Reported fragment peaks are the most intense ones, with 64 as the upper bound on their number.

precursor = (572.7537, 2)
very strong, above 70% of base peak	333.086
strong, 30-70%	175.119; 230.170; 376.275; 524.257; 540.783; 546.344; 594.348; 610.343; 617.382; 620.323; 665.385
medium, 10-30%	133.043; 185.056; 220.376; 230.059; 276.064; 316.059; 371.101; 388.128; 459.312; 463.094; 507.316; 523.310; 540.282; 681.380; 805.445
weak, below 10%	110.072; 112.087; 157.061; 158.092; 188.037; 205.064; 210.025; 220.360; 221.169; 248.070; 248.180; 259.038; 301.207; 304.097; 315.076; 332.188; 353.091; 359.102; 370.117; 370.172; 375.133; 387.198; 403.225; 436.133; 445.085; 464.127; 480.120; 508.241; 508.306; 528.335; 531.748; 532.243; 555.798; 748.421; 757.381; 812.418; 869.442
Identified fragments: a1 133.043 | tag ion 230.170 | a2 248.070 | b2 276.064 | b3-H2O 315.076 | b3 333.086 | y1 376.275 | b4 480.120 | y2 507.316 | y3 594.348 | y4 665.385 | y5-CH4SO 748.421 | y6-CH4SO 805.445 | y5 812.418 | y6 869.442
Interpretation: C(cam)DGM(ox)ASMK(tmt) [possible, 60%]; else C(cam)DGMASM(ox)K(tmt) [possible, 40%]
The site of the modification is ambiguous.
Source protein: sulfate adenylyltransferase (sat, A0A6P1ZKR7)
Protein positions: 356-363
Species: Oceanidesulfovibrio marinus
Observed mass: 1143.493 Da

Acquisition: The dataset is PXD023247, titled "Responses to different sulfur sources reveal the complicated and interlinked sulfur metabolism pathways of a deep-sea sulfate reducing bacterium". The specimen is from Oceanidesulfovibrio marinus. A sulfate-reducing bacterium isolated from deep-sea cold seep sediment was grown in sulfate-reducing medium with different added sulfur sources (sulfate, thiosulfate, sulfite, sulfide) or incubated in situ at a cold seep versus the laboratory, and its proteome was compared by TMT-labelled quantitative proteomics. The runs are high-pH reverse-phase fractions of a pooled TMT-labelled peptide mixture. Experimental condition: run type: fraction series; strain: CS1; material: cells. The sample was digested using trypsin. Run on Q Exactive Plus, fragmented with HCD.